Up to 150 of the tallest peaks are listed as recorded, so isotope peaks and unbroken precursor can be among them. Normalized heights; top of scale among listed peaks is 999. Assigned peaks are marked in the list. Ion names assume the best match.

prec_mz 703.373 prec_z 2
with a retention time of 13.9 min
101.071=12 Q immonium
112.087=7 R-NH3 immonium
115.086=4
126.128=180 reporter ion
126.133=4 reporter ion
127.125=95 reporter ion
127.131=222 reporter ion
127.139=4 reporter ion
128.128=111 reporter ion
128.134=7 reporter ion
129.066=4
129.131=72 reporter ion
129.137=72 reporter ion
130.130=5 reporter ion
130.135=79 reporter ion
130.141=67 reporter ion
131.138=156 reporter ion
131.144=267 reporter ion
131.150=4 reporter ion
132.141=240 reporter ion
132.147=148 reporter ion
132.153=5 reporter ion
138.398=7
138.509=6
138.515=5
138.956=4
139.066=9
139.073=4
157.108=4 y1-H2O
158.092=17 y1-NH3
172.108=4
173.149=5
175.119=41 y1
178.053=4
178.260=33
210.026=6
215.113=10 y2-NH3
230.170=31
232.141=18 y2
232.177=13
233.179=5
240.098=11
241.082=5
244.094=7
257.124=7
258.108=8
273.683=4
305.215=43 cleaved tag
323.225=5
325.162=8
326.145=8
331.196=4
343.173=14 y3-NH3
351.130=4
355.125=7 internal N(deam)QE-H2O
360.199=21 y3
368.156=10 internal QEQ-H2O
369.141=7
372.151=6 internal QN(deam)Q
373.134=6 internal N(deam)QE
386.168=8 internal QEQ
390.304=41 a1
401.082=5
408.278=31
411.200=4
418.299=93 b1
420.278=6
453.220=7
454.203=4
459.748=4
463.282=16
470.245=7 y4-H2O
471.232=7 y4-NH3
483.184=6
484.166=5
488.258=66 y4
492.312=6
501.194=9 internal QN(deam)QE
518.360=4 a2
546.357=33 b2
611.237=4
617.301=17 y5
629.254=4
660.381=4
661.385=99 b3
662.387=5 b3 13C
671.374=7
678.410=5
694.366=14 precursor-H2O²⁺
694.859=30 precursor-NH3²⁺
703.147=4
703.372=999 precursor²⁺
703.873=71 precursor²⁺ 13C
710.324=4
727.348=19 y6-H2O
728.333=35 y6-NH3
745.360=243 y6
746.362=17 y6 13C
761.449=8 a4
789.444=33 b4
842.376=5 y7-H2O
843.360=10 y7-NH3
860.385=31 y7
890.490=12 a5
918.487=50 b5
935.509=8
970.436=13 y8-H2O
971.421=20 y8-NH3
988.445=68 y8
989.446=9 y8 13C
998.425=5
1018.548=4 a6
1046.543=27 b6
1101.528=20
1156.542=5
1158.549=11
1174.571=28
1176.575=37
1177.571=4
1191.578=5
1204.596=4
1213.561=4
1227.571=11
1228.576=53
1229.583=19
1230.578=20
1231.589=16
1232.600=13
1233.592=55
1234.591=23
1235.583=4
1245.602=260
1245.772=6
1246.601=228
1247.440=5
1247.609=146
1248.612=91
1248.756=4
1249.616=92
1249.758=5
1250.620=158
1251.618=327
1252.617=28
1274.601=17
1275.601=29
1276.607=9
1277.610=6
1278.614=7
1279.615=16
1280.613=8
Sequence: (tmtpro)-IQN(deam)QEQQGR (firm)
Elemental formula: C51[13C]7H97N17[15N]2O21
Theoretical neutral mass: 1404.7282 Da
Intensity explained: 66%
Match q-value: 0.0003
Protein: Titin (Ttn, A2ASS6)
Location: 35158-35166
Protein's organism: Mus musculus
Precursor neutral mass: 1404.731 Da
Order not shown by the fragments: none

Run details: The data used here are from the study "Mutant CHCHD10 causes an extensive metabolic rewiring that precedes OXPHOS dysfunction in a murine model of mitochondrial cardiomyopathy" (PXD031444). Sample: Mus musculus. Conditions of this sample: material: heart. enzyme=trypsin. MS2 spectra: HCD, acquired on Orbitrap Fusion Lumos.